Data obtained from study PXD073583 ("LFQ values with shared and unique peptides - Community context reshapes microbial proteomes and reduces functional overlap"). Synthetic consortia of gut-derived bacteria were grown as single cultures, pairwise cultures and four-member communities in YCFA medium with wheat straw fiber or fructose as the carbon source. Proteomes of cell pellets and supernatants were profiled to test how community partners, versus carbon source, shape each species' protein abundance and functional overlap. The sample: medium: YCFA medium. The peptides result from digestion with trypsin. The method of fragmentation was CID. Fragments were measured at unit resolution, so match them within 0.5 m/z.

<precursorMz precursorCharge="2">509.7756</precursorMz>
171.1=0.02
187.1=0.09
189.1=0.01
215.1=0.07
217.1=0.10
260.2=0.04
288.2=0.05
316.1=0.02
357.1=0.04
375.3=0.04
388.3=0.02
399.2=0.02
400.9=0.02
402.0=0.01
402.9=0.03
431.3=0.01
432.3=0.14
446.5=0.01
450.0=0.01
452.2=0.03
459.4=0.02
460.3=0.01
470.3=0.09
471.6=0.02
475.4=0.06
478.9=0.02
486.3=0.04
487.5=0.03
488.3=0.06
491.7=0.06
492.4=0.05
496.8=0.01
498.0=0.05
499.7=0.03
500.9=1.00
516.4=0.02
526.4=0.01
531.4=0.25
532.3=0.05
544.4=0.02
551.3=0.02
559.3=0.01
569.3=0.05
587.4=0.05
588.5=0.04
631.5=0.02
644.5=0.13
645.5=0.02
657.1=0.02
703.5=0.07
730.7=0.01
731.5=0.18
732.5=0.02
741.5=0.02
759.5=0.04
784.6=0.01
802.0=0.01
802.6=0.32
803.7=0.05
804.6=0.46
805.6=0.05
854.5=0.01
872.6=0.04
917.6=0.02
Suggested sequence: TDASIVGDLK
Probability correct: 99%
Other possibilities: none
Mods: none; Cleavages seen: 7 of 9; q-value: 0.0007; Protein's organism: Butyrivibrio fibrisolvens; Neutral mass: 1017.537 Da; Order taken from the database: T1-D2, G7-D8
Annotated peaks:
  217.1 b2
  288.2 b3
  357.1 b4-H2O
  432.3 y4
  470.3 b5-H2O
  488.3 b5
  500.9 prec-H2O^2
  531.4 y5
  532.3 y5 13C
  569.3 b6-H2O
  587.4 b6
  644.5 y6
  645.5 y6 13C
  731.5 y7
  732.5 y7 13C
  759.5 b8
  802.6 y8
  803.7 y8 13C
  872.6 b9